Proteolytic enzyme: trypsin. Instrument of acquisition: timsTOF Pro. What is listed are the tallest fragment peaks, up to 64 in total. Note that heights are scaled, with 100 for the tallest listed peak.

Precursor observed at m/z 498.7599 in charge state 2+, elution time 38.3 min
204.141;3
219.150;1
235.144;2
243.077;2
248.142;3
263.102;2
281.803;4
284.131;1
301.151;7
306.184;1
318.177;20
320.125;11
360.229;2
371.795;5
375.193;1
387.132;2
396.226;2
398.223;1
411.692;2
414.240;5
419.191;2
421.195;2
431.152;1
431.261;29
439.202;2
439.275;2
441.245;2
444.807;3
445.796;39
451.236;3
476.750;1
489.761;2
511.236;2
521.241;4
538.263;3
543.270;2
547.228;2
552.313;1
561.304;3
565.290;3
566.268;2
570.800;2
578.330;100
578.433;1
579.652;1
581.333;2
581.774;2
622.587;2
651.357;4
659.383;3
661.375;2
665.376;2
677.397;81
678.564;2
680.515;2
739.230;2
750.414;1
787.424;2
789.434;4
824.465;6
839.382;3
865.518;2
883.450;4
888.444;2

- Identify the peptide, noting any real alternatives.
  DGFVFINGK
Confidence in the match: firm, 99%
Not ruled out: none in contention

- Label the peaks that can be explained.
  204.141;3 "?"
219.150;1 "?"
235.144;2 "?"
243.077;2 "?"
248.142;3 "?"
263.102;2 "?"
281.803;4 "?"
284.131;1 "?"
301.151;7 "y_3-NH3"
306.184;1 "?"
318.177;20 "y_3"
320.125;11 "b_3"
360.229;2 "VFI internal"
371.795;5 "?"
375.193;1 "?"
387.132;2 "?"
396.226;2 "?"
398.223;1 "?"
411.692;2 "?"
414.240;5 "?"
419.191;2 "b_4"
421.195;2 "?"
431.152;1 "?"
431.261;29 "y_4"
439.202;2 "?"
439.275;2 "?"
441.245;2 "y_8^2+"
444.807;3 "?"
445.796;39 "?"
451.236;3 "GFVF internal"
476.750;1 "?"
489.761;2 "?"
511.236;2 "?"
521.241;4 "?"
538.263;3 "?"
543.270;2 "?"
547.228;2 "?"
552.313;1 "?"
561.304;3 "y_5-NH3"
565.290;3 "?"
566.268;2 "?"
570.800;2 "?"
578.330;100 "y_5"
578.433;1 "?"
579.652;1 "?"
581.333;2 "?"
581.774;2 "?"
622.587;2 "?"
651.357;4 "?"
659.383;3 "?"
661.375;2 "?"
665.376;2 "?"
677.397;81 "y_6"
678.564;2 "?"
680.515;2 "?"
739.230;2 "?"
750.414;1 "?"
787.424;2 "?"
789.434;4 "?"
824.465;6 "y_7"
839.382;3 "?"
865.518;2 "?"
883.450;4 "?"
888.444;2 "?"

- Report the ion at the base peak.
  Identity of m/z 578.330: y_5 - the last 5 residues (FINGK), charge 1+.